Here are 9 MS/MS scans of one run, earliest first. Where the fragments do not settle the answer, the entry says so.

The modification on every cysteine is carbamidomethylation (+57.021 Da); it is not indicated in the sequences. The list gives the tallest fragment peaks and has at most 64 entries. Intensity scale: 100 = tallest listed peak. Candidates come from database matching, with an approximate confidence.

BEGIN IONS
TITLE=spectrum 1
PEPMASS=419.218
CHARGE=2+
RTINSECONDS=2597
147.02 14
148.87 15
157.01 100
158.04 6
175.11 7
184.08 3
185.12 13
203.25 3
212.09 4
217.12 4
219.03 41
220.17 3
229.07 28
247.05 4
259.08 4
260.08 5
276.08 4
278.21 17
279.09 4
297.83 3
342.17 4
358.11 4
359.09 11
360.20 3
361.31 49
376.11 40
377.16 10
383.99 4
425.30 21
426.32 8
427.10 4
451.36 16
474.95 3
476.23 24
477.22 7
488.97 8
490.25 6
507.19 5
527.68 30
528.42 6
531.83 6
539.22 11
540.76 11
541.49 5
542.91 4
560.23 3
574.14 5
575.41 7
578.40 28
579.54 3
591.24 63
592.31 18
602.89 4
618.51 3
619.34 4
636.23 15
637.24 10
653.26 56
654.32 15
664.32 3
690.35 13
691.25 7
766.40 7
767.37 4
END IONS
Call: ALNNFMK
How sure: 0.95
Mods: none | Formula: C37H60N10O10S | Share of listed intensity explained: 34% | Bonds covered: 6 of 6 | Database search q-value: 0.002 | Source protein: 4Fe-4S binding domain protein (HMPREF0389_01130, D6GSP3) | Species: Filifactor alocis | Measured neutral mass: 836.421 Da | Order not shown by the fragments: none
Identified fragments: 147.02 = y1, 278.21 = y2, 425.30 = y3, 539.22 = y4, 653.26 = y5, 766.40 = y6, 185.12 = b2, 560.23 = b5, 260.08 = y2-H2O, 636.23 = y5-NH3, 157.01 = a2, 426.32 = y3 isotope, 654.32 = y5 isotope, 767.37 = y6 isotope

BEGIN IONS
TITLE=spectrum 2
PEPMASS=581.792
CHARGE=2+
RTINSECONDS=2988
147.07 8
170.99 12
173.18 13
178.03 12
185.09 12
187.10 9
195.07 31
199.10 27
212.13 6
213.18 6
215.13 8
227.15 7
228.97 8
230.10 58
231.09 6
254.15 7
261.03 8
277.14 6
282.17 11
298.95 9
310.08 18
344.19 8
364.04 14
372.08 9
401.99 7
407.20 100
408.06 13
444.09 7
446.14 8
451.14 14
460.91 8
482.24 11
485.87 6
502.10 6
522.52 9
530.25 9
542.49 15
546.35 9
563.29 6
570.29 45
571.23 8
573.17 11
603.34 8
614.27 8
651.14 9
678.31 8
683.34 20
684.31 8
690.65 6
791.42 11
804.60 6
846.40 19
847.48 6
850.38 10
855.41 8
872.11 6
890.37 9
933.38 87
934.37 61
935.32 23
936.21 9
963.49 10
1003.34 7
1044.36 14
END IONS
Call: TQSYIYPYK
How sure: 0.99
Mods: none | Formula: C56H79N11O16 | Share of listed intensity explained: 48% | Bonds covered: 7 of 8 | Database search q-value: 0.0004 | Source protein: Fusobacterium membrane protein (HMPREF0389_01382, D6GTE4) | Species: Filifactor alocis | Measured neutral mass: 1161.569 Da | Order not shown by the fragments: T1-Q2
Identified fragments: 147.07 = y1, 310.08 = y2, 407.20 = y3, 570.29 = y4, 683.34 = y5, 846.40 = y6, 933.38 = y7, 230.10 = b2, 212.13 = b2-H2O, 408.06 = y3 isotope, 571.23 = y4 isotope, 684.31 = y5 isotope, 847.48 = y6 isotope, 934.37 = y7 isotope

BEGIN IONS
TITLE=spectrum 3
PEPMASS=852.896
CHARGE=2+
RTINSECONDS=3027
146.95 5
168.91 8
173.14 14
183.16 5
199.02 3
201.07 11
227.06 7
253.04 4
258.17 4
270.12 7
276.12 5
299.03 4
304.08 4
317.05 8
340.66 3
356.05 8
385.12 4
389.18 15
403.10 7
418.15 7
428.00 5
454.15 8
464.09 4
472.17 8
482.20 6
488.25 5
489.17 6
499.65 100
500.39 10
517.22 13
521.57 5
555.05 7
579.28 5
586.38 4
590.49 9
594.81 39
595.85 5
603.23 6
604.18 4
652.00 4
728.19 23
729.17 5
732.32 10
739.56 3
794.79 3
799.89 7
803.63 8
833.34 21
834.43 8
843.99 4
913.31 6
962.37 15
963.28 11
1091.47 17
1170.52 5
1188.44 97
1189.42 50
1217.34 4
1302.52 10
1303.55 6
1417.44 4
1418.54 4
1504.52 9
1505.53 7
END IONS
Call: VTSDNPEETEDVLEK
How sure: 0.99
Mods: none | Formula: C70H113N17O32 | Share of listed intensity explained: 59% | Bonds covered: 13 of 14 | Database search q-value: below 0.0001 | Source protein: Chaperone protein ClpB (clpB, D6GPV1) | Species: Filifactor alocis | Measured neutral mass: 1703.777 Da | Order not shown by the fragments: V1-T2
Identified fragments: 146.95 = y1, 276.12 = y2, 389.18 = y3, 488.25 = y4, 603.23 = y5, 732.32 = y6, 833.34 = y7, 962.37 = y8, 1091.47 = y9, 1188.44 = y10, 594.81 = y10 2+, 1302.52 = y11, 1417.44 = y12, 1504.52 = y13, 201.07 = b2, 403.10 = b4, 517.22 = b5, 1217.34 = b11, 258.17 = y2-H2O, 1170.52 = y10-H2O, 183.16 = b2-H2O, 270.12 = b3-H2O, 385.12 = b4-H2O, 173.14 = a2, 489.17 = a5, 843.99 = p-H2O 2+, 834.43 = y7 isotope, 963.28 = y8 isotope, 1189.42 = y10 isotope, 1303.55 = y11 isotope, 1418.54 = y12 isotope, 1505.53 = y13 isotope

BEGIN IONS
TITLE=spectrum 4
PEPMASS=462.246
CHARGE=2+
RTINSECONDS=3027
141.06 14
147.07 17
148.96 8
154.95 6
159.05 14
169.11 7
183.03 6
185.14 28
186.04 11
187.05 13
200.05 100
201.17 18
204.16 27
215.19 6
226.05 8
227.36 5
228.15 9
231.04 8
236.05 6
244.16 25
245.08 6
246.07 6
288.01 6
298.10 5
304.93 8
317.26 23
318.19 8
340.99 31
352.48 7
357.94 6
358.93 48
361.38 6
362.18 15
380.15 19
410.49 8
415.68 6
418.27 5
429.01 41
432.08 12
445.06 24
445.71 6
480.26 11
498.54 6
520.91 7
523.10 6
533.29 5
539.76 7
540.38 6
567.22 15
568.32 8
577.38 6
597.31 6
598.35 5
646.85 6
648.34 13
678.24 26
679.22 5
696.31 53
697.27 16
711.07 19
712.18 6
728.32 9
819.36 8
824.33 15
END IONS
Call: NIESYLGK
How sure: 0.95
Mods: none | Formula: C41H66N10O14 | Share of listed intensity explained: 35% | Bonds covered: 6 of 7 | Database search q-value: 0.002 | Source protein: Lon protease (lon, D6GRS3) | Species: Filifactor alocis | Measured neutral mass: 922.477 Da | Order not shown by the fragments: N1-I2
Identified fragments: 147.07 = y1, 204.16 = y2, 317.26 = y3, 480.26 = y4, 567.22 = y5, 696.31 = y6, 228.15 = b2, 187.05 = y2-NH3, 678.24 = y6-H2O, 200.05 = a2, 697.27 = y6 isotope

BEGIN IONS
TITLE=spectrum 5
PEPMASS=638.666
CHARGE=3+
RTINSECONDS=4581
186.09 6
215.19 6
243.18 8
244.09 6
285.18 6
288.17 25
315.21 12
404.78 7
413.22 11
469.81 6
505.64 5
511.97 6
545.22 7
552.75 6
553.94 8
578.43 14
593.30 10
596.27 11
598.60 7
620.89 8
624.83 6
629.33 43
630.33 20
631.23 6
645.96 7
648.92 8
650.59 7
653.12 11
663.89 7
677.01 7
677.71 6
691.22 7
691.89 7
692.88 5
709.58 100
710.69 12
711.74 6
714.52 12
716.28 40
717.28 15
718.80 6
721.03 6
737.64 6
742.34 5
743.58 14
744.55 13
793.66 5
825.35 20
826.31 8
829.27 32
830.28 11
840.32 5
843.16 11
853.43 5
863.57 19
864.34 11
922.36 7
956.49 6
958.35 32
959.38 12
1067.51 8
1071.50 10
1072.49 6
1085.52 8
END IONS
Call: QGVITNETIELSPEDIR
How sure: 0.99
Mods: none | Formula: C81H136N22O31 | Share of listed intensity explained: 48% | Bonds covered: 10 of 16 | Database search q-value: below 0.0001 | Source protein: Electron transfer flavoprotein FAD-binding domain protein (etfA, D6GU06) | Species: Filifactor alocis | Measured neutral mass: 1912.976 Da | Order not shown by the fragments: Q1-G2, I4-E7, E14-D15, I16-R17
Identified fragments: 288.17 = y2, 629.33 = y5, 315.21 = y5 2+, 716.28 = y6, 829.27 = y7, 958.35 = y8, 1071.50 = y9, 186.09 = b2, 285.18 = b3, 742.34 = b7, 843.16 = b8, 956.49 = b9, 1085.52 = b10, 691.89 = b13 2+, 596.27 = b6-NH3, 825.35 = b8-H2O, 413.22 = b8-H2O 2+, 469.81 = b9-H2O 2+, 1067.51 = b10-H2O, 630.33 = y5 isotope, 717.28 = y6 isotope, 826.31 = b8-H2O isotope, 830.28 = y7 isotope, 959.38 = y8 isotope, 1072.49 = y9 isotope

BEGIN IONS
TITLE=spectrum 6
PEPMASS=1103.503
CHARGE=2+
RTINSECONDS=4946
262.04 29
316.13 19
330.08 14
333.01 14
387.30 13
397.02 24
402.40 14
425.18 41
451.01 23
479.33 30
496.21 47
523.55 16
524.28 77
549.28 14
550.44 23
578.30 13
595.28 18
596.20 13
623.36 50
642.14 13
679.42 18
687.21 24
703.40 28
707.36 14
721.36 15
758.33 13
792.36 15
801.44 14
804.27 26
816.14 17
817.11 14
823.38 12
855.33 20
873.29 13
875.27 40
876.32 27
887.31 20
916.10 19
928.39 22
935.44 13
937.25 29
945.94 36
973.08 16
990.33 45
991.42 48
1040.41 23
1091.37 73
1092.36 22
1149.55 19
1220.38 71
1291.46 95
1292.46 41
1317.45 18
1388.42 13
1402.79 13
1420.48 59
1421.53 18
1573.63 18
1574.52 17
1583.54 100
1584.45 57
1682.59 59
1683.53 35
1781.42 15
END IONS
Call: GGFYVVYEAETDATGDELNR
How sure: 0.99
Mods: none | Formula: C96H140N24O36 | Share of listed intensity explained: 60% | Bonds covered: 12 of 19 | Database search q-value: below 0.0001 | Source protein: Multifunctional fusion protein (secD, E8RKA1) | Species: Filifactor alocis | Measured neutral mass: 2204.991 Da | Order not shown by the fragments: G1-F3, G15-R20
Identified fragments: 703.40 = y6, 804.27 = y7, 875.27 = y8, 990.33 = y9, 1091.37 = y10, 1220.38 = y11, 1291.46 = y12, 1420.48 = y13, 1583.54 = y14, 792.36 = y14 2+, 1682.59 = y15, 973.08 = y17 2+, 262.04 = b3, 425.18 = b4, 524.28 = b5, 623.36 = b6, 397.02 = a4, 595.28 = a6, 758.33 = a7, 887.31 = a8, 876.32 = y8 isotope, 1092.36 = y10 isotope, 1292.46 = y12 isotope, 1421.53 = y13 isotope, 1584.45 = y14 isotope, 1683.53 = y15 isotope

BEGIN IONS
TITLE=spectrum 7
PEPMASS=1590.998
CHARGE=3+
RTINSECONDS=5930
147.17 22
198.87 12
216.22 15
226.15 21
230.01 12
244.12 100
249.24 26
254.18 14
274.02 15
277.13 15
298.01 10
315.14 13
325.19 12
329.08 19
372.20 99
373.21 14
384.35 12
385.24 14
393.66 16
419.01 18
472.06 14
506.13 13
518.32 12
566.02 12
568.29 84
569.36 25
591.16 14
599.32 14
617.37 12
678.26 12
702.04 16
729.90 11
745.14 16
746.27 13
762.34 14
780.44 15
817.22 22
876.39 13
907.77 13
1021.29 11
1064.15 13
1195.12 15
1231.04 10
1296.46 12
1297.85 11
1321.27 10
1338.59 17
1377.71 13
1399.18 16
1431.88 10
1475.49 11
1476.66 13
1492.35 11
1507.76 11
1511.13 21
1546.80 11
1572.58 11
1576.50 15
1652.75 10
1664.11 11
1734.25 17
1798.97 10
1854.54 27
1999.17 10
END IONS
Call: unassigned
Measured neutral mass: 4769.972 Da

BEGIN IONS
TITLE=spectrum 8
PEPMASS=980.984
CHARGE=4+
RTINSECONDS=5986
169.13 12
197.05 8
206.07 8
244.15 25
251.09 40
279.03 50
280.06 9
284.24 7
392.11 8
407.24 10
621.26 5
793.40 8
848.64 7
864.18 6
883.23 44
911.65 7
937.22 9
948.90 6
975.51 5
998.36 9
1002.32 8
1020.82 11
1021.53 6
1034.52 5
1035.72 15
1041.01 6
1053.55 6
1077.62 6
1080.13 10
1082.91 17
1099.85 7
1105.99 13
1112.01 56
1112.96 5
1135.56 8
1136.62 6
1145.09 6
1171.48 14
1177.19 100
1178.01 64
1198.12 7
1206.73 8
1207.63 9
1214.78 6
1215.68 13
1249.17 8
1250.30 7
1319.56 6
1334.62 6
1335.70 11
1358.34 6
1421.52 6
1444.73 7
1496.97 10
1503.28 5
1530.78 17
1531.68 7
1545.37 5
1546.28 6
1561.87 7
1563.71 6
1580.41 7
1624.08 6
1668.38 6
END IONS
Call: no reliable match
Measured neutral mass: 3919.907 Da

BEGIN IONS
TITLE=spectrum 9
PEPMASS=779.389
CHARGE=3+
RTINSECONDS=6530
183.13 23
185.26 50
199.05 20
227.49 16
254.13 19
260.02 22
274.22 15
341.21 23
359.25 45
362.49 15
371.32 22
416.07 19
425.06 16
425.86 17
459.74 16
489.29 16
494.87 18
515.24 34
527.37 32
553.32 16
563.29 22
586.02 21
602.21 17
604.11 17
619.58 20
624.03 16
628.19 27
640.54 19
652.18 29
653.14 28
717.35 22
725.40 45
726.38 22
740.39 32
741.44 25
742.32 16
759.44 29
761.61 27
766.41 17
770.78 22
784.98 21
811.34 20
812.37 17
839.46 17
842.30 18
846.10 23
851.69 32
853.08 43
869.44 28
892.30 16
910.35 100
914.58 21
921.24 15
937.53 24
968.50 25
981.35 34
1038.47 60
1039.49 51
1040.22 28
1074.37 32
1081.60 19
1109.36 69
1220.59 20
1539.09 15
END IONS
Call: unidentified
Measured neutral mass: 2335.145 Da

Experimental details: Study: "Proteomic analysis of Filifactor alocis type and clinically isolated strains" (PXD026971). In terms of species, the sample is from Filifactor alocis. Plate-grown cells (FAA, anaerobic, 3 days) suspended in PBS, digested with PreOmics iST kit; nano-LC C18 (EASY-Spray) 110 min gradient, Orbitrap Fusion DDA, HCD ion trap MS/MS; pooled reference sample for Progenesis label-free quantification. Sample details: material: cells; medium: fastidious anaerobe agar; time: 3 days; extract: tryptic digest (PreOmics iST). Protease: trypsin. MS2 spectra: HCD, acquired on Orbitrap Fusion. Fragment tolerance: 0.5 m/z.